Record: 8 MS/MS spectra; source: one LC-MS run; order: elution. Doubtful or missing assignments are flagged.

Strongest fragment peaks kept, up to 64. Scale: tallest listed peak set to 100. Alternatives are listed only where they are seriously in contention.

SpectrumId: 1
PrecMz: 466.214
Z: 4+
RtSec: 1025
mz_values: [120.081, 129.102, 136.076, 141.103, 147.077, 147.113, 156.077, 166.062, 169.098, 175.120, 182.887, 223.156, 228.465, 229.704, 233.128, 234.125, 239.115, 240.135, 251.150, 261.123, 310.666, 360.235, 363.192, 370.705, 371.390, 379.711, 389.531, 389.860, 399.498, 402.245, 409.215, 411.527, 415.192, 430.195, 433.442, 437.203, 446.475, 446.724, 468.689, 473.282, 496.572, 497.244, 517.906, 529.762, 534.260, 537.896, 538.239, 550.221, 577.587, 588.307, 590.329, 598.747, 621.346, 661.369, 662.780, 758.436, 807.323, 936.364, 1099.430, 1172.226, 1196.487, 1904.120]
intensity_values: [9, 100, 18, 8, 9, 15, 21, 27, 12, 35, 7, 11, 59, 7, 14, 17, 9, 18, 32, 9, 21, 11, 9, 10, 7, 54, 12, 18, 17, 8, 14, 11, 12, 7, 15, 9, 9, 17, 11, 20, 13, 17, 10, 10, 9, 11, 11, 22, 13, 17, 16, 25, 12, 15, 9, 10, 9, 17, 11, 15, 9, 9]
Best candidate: IHTGEKPYECTKY[Phospho]GR (prob. 0.99)
Ions assigned:
175.120  y1
251.150  b2
598.747  y9²⁺
550.221  y8²⁺
136.076  imm Y
936.364  y7
399.498  y9³⁺
409.215  b4
1099.430  y8
468.689  y7²⁺
223.156  a2
537.896  y13³⁺
807.323  y6
1196.487  y9
662.780  y10²⁺

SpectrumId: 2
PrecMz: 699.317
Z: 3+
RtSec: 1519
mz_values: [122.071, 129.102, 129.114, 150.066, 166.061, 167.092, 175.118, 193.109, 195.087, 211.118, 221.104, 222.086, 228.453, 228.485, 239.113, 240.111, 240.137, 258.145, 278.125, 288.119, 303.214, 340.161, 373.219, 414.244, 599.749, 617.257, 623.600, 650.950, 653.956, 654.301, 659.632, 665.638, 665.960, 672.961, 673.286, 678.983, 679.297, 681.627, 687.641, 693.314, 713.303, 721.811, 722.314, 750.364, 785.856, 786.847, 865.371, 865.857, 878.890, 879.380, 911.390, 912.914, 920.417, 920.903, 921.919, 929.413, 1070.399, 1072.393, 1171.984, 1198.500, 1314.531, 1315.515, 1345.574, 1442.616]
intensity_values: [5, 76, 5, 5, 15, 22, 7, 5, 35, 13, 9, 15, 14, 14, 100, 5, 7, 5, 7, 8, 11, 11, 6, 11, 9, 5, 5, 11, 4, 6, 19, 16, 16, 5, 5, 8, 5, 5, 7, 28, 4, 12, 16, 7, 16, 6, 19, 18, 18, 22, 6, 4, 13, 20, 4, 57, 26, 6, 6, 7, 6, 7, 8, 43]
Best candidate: THTGEKPYECKECGAAFS[Dehydrated]R (prob. 0.35) / something unlisted (prob. 0.65)
Ions assigned:
239.113  b2
929.413  y17²⁺
1442.616  y13
693.314  y7
920.903  y17-NH3²⁺
878.890  y16²⁺
722.314  y13²⁺ M+1
785.856  y14²⁺
920.417  y17-H2O²⁺
211.118  a2
721.811  y13²⁺
340.161  b3
221.104  b2-H2O
1345.574  y12
288.119  internal TGE
175.118  y1
258.145  internal EK
129.114  imm R
673.286  y12²⁺
713.303  y13-NH3²⁺

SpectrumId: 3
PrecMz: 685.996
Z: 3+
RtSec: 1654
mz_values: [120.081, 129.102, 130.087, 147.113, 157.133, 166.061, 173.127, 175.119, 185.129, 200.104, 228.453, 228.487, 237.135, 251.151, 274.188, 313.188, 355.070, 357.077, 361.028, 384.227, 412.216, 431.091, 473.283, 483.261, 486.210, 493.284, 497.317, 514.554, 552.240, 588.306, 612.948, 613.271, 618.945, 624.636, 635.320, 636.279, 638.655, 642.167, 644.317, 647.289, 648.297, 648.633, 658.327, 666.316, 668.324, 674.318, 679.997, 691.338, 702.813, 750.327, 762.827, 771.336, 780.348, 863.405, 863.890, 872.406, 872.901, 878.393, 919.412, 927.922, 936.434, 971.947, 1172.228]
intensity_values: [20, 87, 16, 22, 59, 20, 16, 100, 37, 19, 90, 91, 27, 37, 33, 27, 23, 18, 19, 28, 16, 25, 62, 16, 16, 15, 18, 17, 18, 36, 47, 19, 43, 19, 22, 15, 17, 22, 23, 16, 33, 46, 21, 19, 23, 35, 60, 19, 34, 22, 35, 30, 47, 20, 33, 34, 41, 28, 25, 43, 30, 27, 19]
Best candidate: LAQALHEMREQHDAQVR plus an aluminium ion in place of three protons (+23.958 Da), site not determined (prob. 0.90)
Ions assigned:
175.119  y1
473.283  y4
679.997  prec-H2O³⁺
157.133  a2
780.348  y12²⁺
927.922  y15-NH3²⁺
872.901  y14²⁺ M+1
185.129  b2
588.306  y5
702.813  y11-H2O²⁺
872.406  y14²⁺
863.890  y14-NH3²⁺
274.188  y2
771.336  y12-H2O²⁺
936.434  y15²⁺
384.227  b4
313.188  b3
971.947  y16²⁺
635.320  y10²⁺
863.405  y14-H2O²⁺
666.316  b11²⁺
497.317  b5

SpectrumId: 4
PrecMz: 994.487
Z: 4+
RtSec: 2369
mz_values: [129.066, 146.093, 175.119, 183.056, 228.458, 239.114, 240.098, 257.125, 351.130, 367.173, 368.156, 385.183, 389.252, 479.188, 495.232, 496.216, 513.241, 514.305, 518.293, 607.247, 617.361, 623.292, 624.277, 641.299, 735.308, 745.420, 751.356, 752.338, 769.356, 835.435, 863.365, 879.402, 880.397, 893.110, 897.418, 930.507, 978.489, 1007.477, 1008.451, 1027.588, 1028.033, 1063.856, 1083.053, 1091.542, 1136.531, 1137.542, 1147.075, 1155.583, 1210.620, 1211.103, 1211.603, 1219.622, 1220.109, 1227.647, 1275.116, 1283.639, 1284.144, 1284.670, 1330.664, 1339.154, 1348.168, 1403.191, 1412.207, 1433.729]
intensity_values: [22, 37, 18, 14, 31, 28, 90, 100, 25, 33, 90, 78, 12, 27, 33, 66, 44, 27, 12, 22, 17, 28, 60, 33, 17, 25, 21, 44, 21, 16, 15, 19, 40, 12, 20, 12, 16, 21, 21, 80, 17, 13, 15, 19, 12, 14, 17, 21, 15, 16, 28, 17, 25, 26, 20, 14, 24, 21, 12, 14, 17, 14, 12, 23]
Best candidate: QQQQQQQQQQQQQQQQQQHVTSW[Dioxidation]PGKQVETLR (prob. 0.85) / something unlisted (prob. 0.15)
Ions assigned:
257.125  b2
368.156  b3-NH3
240.098  b2-NH3
1027.588  y9
385.183  b3
496.216  b4-NH3
624.277  b5-NH3
513.241  b4
752.338  b6-NH3
880.397  b7-NH3
367.173  b3-H2O
495.232  b4-H2O
641.299  b5
623.292  b5-H2O
239.114  b2-H2O
1211.603  y20-NH3²⁺ M+1
1227.647  y10-H2O
745.420  y6
1284.144  y21²⁺ M+1
1433.729  y12
1008.451  b8-NH3
1155.583  y19²⁺
769.356  b6
897.418  b7
1275.116  y21-NH3²⁺
879.402  b7-H2O
175.119  y1
617.361  y5
1219.622  y20²⁺
1147.075  y19-NH3²⁺
835.435  y14²⁺
1211.103  y20-NH3²⁺
1403.191  y23-NH3²⁺
1283.639  y21²⁺
1339.154  y22-NH3²⁺
518.293  y4
389.252  y3

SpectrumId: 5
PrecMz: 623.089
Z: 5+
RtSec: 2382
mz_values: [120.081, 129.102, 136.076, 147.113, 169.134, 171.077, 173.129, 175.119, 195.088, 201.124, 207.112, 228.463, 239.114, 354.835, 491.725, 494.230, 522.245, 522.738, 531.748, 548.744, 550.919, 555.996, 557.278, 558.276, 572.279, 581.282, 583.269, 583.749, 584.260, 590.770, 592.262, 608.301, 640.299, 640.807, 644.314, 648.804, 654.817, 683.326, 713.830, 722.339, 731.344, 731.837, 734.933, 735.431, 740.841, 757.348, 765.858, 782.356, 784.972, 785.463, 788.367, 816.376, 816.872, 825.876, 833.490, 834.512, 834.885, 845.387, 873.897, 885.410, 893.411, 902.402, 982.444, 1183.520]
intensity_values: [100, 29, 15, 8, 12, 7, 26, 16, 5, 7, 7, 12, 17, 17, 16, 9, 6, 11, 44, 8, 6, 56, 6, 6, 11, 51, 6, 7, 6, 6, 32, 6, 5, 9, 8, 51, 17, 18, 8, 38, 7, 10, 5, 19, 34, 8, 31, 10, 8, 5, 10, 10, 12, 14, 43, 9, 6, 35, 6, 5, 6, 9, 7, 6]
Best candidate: HTMHVGR[Methyl]GGDVFGDTSFLSNHGGSSGSTHR (prob. 0.80) / something unlisted (prob. 0.20)
Ions assigned:
120.081  imm F
581.282  b11²⁺
648.804  y13²⁺
531.748  b10²⁺
722.339  y14²⁺
845.387  y9
740.841  b14²⁺
592.262  y12²⁺
765.858  y15²⁺
173.129  internal LS-CO
683.326  b13²⁺
654.817  b12²⁺
354.835  b10³⁺
239.114  b2
175.119  y1
491.725  y10²⁺
825.876  b16-H2O²⁺
816.872  y16²⁺ M+1
522.738  b10-H2O²⁺
572.279  b11-H2O²⁺
816.376  y16²⁺
782.356  b15-H2O²⁺
788.367  y8
731.837  b14-H2O²⁺
902.402  y18²⁺
494.230  b14³⁺
757.348  y15-NH3²⁺
713.830  y14-NH3²⁺
644.314  y6
548.744  y11²⁺
583.749  y12-NH3²⁺
982.444  y10
731.344  y7
201.124  internal LS
1183.520  y12
873.897  y17²⁺
557.278  y5
834.885  b16²⁺
640.299  y13-NH3²⁺
195.088  internal HG

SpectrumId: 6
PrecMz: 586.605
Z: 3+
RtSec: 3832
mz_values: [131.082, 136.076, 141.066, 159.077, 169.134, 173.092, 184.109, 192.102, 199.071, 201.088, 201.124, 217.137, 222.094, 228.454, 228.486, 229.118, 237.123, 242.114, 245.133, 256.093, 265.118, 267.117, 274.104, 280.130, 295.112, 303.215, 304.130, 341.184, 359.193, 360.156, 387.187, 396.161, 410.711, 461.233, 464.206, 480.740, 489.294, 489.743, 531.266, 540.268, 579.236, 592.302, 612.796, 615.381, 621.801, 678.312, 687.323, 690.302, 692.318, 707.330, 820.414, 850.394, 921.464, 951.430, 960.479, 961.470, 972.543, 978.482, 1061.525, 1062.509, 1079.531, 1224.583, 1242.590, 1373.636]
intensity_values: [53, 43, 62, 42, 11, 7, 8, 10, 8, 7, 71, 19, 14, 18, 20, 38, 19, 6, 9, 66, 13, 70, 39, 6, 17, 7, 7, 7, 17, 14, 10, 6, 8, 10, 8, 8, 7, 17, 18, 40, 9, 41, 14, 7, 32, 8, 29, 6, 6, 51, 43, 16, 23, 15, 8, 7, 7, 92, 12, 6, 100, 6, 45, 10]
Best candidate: unknown

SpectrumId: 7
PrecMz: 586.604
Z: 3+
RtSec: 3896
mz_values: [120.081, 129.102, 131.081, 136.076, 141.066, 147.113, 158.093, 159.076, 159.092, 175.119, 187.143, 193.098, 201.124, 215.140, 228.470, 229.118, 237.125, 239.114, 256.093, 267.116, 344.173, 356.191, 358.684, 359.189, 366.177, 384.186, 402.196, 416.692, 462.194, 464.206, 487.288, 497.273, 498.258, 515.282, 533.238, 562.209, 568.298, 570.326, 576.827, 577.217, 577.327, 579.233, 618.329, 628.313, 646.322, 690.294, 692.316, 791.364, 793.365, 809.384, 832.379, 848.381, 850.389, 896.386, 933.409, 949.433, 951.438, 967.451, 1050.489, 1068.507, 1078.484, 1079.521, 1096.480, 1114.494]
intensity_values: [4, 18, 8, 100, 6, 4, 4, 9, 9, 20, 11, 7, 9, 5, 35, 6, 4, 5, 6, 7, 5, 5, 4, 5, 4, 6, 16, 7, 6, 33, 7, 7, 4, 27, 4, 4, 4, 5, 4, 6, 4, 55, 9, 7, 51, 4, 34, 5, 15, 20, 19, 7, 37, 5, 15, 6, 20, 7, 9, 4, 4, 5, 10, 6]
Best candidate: KGTDIM[Oxidation]YT[Dehydrated]GTLDCWR (prob. 0.65) / KGT[Dehydrated]DIM[Oxidation]YTGTLDCWR (prob. 0.10) / KGTD[Dehydrated]IM[Oxidation]YTGTLDCWR (prob. 0.10) / something unlisted (prob. 0.15)
Ions assigned under the best match:
136.076  imm Y
579.233  y4
850.389  y7
692.316  y5
464.206  y3
515.282  b5
175.119  y1
832.379  y7-H2O
402.196  b4
793.365  y6
933.409  y8
187.143  internal TL-CO
1096.480  y9
159.076  internal GT
201.124  internal DI-CO
159.092  imm W
131.081  internal GT-CO
416.692  y7-H2O²⁺
487.288  a5
497.273  b5-H2O
141.066  internal T[Dehydrated]G
384.186  b4-H2O
229.118  internal DI
344.173  y2-NH3
215.140  internal TL
1078.484  y9-H2O
690.294  b13-H2O²⁺
158.093  y1-NH3
562.209  y4-NH3
498.258  b5-NH3

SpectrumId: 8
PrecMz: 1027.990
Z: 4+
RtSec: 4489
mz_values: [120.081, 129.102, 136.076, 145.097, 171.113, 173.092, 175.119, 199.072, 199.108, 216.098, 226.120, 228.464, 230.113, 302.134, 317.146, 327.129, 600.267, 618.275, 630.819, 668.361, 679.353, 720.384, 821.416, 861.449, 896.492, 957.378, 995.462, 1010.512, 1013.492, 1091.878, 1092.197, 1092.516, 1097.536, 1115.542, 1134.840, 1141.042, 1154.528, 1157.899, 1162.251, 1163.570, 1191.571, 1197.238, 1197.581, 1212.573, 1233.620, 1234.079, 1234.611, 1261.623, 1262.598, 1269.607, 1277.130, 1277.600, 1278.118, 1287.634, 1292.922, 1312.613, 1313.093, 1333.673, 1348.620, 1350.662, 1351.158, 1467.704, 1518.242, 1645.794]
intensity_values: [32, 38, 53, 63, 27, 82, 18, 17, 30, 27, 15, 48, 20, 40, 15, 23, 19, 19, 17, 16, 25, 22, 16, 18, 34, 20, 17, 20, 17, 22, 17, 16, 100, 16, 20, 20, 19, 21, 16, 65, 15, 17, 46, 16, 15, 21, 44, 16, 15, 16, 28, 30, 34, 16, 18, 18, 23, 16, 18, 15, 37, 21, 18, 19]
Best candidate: TAESQTPTPSATSFFSGKSPVTTLLECM[Oxidation]HKLGNSCEFR picked at isotope +3 (prob. 0.90)
Ions assigned:
1097.536  y19²⁺
173.092  b2
1163.570  y32³⁺
145.097  a2
1197.581  y33³⁺ M+1
302.134  b3
1351.158  y24²⁺ M+1
120.081  imm F
1277.130  y23²⁺
1467.704  y26²⁺
1141.042  y20²⁺
1645.794  y30²⁺
618.275  b6
1154.528  b12-H2O
600.267  b6-H2O
1518.242  y27²⁺
175.119  y1
1197.238  y33³⁺
1333.673  b26²⁺
226.120  y3²⁺
1233.620  y22²⁺
317.146  internal SQT
1350.662  y24²⁺

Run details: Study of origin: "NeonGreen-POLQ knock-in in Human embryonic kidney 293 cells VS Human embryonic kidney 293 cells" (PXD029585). In terms of species, the sample is from Homo sapiens. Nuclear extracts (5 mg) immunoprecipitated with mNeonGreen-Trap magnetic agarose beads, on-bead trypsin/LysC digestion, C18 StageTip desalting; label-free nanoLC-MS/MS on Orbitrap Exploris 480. The sample: strain: HEK-293T; material: nuclear extract; extract: mNeonGreen-Trap immunoprecipitation. The peptides result from digestion with trypsin. These are HCD spectra acquired on Orbitrap Exploris 480.